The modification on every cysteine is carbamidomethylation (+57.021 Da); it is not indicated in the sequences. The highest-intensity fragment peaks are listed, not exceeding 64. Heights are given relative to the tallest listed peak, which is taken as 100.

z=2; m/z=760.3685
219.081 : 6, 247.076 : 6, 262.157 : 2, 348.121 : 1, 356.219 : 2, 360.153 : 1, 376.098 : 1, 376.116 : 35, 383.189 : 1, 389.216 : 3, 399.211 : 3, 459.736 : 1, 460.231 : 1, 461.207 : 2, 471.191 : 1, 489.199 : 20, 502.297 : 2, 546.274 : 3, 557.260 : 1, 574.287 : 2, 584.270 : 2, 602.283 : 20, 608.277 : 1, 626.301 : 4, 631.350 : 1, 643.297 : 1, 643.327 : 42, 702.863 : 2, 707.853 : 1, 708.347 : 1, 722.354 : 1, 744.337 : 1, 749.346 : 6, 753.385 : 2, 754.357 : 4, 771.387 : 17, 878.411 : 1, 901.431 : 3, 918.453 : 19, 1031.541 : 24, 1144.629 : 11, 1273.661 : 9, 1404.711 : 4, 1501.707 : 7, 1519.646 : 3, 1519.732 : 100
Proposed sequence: DMEILFQPFHSR
Reliability: firm
Competing matches: nothing close
Modifications: none
Molecular formula: C69H102N18O19S
Theoretical neutral mass: 1518.7289 Da
Precursor mass error: -4.3 ppm
Bonds covered: 9 of 11
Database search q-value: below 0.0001
Precursor neutral mass: 1518.722 Da
Order not shown by the fragments: H10-R12
Peaks accounted for:
ion	m/z
a2	219.081
b2	247.076
a3	348.121
int(EIL)	356.219
b3	376.116
int(LFQ)	389.216
y3	399.211
y7²⁺	459.736
a4	461.207
b4-H2O	471.191
b4	489.199
int(ILFQ)	502.297
y4	546.274
a5	574.287
b5-H2O	584.270
b5	602.283
y5-NH3	626.301
y5	643.327
y11²⁺	702.863
b6	749.346
y6-H2O	753.385
y6-NH3	754.357
y6	771.387
y7-NH3	901.431
y7	918.453
y8	1031.541
y9	1144.629
y10	1273.661
y11	1404.711
precursor	1519.732

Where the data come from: Sample species: Akkermansia muciniphila ATCC BAA-835. Conditions of this sample: strain: ATCC BAA-835; treatment: monoculture; medium: BHI base medium; material: cell pellet; time: 24 h. For digestion, trypsin was used. Instrument of acquisition: timsTOF Pro.